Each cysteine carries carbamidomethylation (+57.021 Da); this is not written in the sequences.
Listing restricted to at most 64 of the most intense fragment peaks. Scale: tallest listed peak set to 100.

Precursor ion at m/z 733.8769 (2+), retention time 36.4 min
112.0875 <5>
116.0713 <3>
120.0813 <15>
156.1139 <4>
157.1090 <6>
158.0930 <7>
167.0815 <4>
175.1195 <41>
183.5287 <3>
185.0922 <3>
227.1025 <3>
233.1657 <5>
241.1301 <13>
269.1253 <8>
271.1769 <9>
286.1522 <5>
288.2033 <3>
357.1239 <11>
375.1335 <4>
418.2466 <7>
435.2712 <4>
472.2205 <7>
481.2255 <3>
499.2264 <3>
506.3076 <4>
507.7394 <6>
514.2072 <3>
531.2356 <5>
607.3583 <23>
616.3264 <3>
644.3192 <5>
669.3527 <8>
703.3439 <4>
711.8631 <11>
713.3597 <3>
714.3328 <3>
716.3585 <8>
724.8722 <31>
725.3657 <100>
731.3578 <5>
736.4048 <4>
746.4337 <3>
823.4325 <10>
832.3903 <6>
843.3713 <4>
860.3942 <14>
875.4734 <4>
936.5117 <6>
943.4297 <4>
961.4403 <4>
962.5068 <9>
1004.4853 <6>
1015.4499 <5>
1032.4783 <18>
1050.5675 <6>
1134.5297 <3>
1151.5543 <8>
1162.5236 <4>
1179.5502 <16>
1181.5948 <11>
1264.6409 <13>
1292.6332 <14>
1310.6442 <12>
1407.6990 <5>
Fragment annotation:
ion	m/z
y1 +R	175.1195
y2 +I	288.2033
y3 +F	435.2712
y4 +A	506.3076
y5 +T	607.3583
y6 +E	736.4048
y7 +S	823.4325
y8 +L	936.5117
y9 +N	1050.5675
y10 +M	1181.5948
y11 +E	1310.6442
b2 +RE	286.1522
b4 +MN	531.2356
b5 +L	644.3192
b6 +S	731.3578
b7 +E	860.3942
b8 +T	961.4403
b8^2	481.2255
b9 +A	1032.4783
b10 +F	1179.5502
b11 +I	1292.6332
y1-18	157.1090
y1-17	158.0930
y2-17	271.1769
y3-17	418.2466
b2-17	269.1253
b4-17	514.2072
b7-17	843.3713
b8-18	943.4297
b8-18^2	472.2205
b9-17	1015.4499
b9-18^2	507.7394
b10-17	1162.5236
a5	616.3264
a9	1004.4853
a10	1151.5543
a11	1264.6409
precursor-18^2	724.8722
precursor-17^2	725.3657
internal EMN-18	357.1239
internal EMN	375.1335
imm(R-17)	112.0875
imm(F)	120.0813
Call: REMNLSETAFIR (confidence 99%)
Mods: none
Chemical formula: C62H103N19O20S
Precursor mass error: +3.1 ppm
Explained intensity: 81%
Backbone bonds with an ion: 11 of 11
Protein match: Phenazine biosynthesis-like domain-containing protein (PBLD, P30039)
Species: Homo sapiens
Observed mass: 1465.739 Da
Order not shown by the fragments: none

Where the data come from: The sample was prepared from Homo sapiens. The technique used to fragment the peptides was HCD.